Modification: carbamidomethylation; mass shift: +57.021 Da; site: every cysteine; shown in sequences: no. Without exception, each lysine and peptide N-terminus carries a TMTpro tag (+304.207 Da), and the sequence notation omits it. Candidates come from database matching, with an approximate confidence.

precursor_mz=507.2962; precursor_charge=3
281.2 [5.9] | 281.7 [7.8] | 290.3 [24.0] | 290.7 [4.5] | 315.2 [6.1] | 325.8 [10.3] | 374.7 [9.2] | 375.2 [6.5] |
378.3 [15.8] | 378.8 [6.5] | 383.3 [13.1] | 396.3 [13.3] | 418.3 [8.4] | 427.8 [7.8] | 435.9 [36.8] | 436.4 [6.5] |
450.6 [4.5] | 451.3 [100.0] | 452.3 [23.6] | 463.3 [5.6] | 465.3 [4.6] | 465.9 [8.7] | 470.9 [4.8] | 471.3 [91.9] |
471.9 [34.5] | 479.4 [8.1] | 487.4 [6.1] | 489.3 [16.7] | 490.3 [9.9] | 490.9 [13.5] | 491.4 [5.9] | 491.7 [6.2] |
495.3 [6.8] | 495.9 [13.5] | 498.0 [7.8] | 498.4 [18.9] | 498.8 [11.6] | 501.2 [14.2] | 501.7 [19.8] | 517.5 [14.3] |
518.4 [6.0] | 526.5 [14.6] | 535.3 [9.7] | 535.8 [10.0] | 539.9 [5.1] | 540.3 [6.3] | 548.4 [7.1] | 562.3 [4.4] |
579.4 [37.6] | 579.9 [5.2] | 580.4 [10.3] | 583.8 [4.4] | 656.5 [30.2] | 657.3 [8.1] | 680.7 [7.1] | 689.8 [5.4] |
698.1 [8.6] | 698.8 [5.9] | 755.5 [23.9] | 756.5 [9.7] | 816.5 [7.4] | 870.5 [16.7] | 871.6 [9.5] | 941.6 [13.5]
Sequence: FGFVDAQK
Est. probability: 0.99
Alternatives: -
Modifications: only the fixed ones; Calculated mass: 1518.8692 Da; Mass error: -1.6 ppm; Share of listed intensity explained: 52%; Cleavages seen: 5 of 7; Protein: Pre-mRNA-processing-splicing factor 8 (PRPF8, Q6P2Q9); Location: 51-58; Organism: Homo sapiens; Precursor neutral mass: 1518.867 Da; Order not shown by the fragments: F1-F3
Ion assignments:
281.2 [5.9] "none" | 281.7 [7.8] "none" | 290.3 [24.0] "y2^2" | 290.7 [4.5] "none" | 315.2 [6.1] "none" | 325.8 [10.3] "y3^2" | 374.7 [9.2] "none" | 375.2 [6.5] "none" |
378.3 [15.8] "b4^2" | 378.8 [6.5] "none" | 383.3 [13.1] "y4^2" | 396.3 [13.3] "none" | 418.3 [8.4] "none" | 427.8 [7.8] "none" | 435.9 [36.8] "b5^2" | 436.4 [6.5] "none" |
450.6 [4.5] "none" | 451.3 [100.0] "y1" | 452.3 [23.6] "none" | 463.3 [5.6] "none" | 465.3 [4.6] "none" | 465.9 [8.7] "none" | 470.9 [4.8] "none" | 471.3 [91.9] "b6^2" |
471.9 [34.5] "none" | 479.4 [8.1] "none" | 487.4 [6.1] "none" | 489.3 [16.7] "none" | 490.3 [9.9] "none" | 490.9 [13.5] "none" | 491.4 [5.9] "none" | 491.7 [6.2] "none" |
495.3 [6.8] "none" | 495.9 [13.5] "none" | 498.0 [7.8] "none" | 498.4 [18.9] "none" | 498.8 [11.6] "none" | 501.2 [14.2] "none" | 501.7 [19.8] "prec-H2O^3" | 517.5 [14.3] "none" |
518.4 [6.0] "none" | 526.5 [14.6] "none" | 535.3 [9.7] "b7^2 or y7^2" | 535.8 [10.0] "none" | 539.9 [5.1] "none" | 540.3 [6.3] "none" | 548.4 [7.1] "none" | 562.3 [4.4] "none" |
579.4 [37.6] "y2" | 579.9 [5.2] "none" | 580.4 [10.3] "none" | 583.8 [4.4] "none" | 656.5 [30.2] "b3" | 657.3 [8.1] "b3 isotope" | 680.7 [7.1] "none" | 689.8 [5.4] "none" |
698.1 [8.6] "none" | 698.8 [5.9] "none" | 755.5 [23.9] "b4" | 756.5 [9.7] "b4 isotope" | 816.5 [7.4] "none" | 870.5 [16.7] "b5" | 871.6 [9.5] "b5 isotope" | 941.6 [13.5] "b6"

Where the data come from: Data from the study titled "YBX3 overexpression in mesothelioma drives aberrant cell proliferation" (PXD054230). Biological source: Homo sapiens. Recorded for this sample: material: cultured cells; extract: OOPS interface (RNA-bound proteins); mixed conditions: mesothelioma patient-derived cell lines 7T, 8T, 13T and healthy primary control cells. Enzyme used for proteolysis: trypsin. The peptide ions were fragmented by CID; the mass spectrometer was Orbitrap Fusion Lumos. MS2 resolution: low (0.5 m/z tolerance).